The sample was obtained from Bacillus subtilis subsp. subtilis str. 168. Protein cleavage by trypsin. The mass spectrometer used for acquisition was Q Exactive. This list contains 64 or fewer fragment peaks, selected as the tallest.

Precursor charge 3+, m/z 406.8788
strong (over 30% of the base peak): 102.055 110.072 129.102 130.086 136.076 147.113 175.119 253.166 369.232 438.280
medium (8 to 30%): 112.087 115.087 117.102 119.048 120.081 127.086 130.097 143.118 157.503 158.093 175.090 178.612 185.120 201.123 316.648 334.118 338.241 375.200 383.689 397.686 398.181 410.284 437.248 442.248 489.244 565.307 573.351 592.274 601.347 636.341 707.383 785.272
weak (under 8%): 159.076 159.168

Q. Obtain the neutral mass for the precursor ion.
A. 1217.615 Da; that is (m/z − 1.00728) times 3.

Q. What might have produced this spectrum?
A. LRPAYENAER
Chance of being right: 0.99

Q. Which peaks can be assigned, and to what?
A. Y immonium (136.076), y1 (175.119), b2-17 (253.166), b4 (438.280), E immonium (102.055), y4 (489.244), a5 (573.351), b5 (601.347), y3 (375.200), b2-17(2+) (127.086), y1-17 (158.093), R-17 immonium (112.087)

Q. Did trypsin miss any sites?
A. Zero.

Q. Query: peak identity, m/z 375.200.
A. You are looking at y3 at m/z 375.200, which corresponds to the last 3 residues (AER), charge 1+.